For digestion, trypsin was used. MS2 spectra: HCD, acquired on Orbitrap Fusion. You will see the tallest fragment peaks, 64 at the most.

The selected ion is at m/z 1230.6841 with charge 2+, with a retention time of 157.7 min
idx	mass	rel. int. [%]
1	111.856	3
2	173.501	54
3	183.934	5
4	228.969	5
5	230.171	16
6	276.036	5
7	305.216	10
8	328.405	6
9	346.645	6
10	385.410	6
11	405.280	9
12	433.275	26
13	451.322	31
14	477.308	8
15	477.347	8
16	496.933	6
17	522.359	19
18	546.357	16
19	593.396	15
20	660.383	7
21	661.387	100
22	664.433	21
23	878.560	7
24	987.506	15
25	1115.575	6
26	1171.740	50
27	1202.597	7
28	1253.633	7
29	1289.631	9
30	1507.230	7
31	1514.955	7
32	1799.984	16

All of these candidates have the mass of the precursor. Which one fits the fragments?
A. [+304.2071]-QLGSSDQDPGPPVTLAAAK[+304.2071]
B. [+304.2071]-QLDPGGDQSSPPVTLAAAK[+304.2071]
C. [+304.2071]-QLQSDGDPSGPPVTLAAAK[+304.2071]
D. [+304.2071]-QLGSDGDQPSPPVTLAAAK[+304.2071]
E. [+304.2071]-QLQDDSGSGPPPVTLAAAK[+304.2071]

Pick B, [+304.2071]-QLDPGGDQSSPPVTLAAAK[+304.2071].

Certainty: very strong
Fragment ions: 661.387 -> b3 | 1171.740 -> y9 | 451.322 -> y1 | 433.275 -> b1 | 664.433 -> y4 | 522.359 -> y2 | 546.357 -> b2 | 1799.984 -> y16 | 593.396 -> y3 | 987.506 -> b7 | 305.216 -> cleaved tag | 1289.631 -> b10 | 405.280 -> a1 | 1202.597 -> b9 | 878.560 -> y6 | 1115.575 -> b8